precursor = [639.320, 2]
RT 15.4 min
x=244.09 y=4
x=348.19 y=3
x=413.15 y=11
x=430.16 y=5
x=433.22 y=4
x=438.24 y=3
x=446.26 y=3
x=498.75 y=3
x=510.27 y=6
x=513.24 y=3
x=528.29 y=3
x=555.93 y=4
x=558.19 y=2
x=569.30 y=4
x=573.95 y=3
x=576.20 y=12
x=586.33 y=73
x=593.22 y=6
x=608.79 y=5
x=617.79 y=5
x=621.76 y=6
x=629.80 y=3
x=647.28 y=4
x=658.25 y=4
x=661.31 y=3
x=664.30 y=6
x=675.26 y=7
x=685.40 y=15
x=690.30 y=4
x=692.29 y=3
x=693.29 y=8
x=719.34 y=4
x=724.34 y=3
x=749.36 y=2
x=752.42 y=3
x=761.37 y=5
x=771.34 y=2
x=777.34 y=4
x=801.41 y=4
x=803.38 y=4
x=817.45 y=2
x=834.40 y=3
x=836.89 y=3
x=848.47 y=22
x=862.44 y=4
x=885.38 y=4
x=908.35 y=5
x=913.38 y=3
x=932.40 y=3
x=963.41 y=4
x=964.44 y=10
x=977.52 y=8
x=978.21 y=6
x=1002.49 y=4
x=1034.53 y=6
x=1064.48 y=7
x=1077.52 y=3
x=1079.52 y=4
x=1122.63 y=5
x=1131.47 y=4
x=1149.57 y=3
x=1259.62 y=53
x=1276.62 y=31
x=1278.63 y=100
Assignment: QDGEYVPINSR - probable
Mods: none | Chemical formula: C54H84N16O20 | Stretches of unproven order: P7-R11
Fragment annotation:
b2+	244.09
b4+	430.16
y5-NH3+	569.30
b5-NH3+	576.20
y5+	586.33
b5+	593.22
a6+	664.30
b6-NH3+	675.26
y6+	685.40
b6+	692.29
b7-H2O+	771.34
y7+	848.47
y8+	977.52
y9+	1034.53
y10+	1149.57

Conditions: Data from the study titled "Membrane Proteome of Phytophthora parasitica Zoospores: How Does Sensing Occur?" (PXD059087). The material is from Phytophthora nicotianae. Flagella and cell bodies separated, membrane proteins enriched (Mem-PER kit), SDS-PAGE gel bands trypsin-digested, C18 desalted; nanoElute C18 Aurora column, timsTOF Pro, positive DDA-PASEF, PEAKS label-free quantification. Experimental condition: material: zoospore flagella membrane fraction; time: zoospore stage; medium: V8 liquid medium, then 2% water agar for 7 days, zoospores released in water; extract: membrane-enriched (Mem-PER), SDS-PAGE gel band in-gel tryptic digest. Enzyme used for proteolysis: trypsin. Note that the instrument was timsTOF Pro.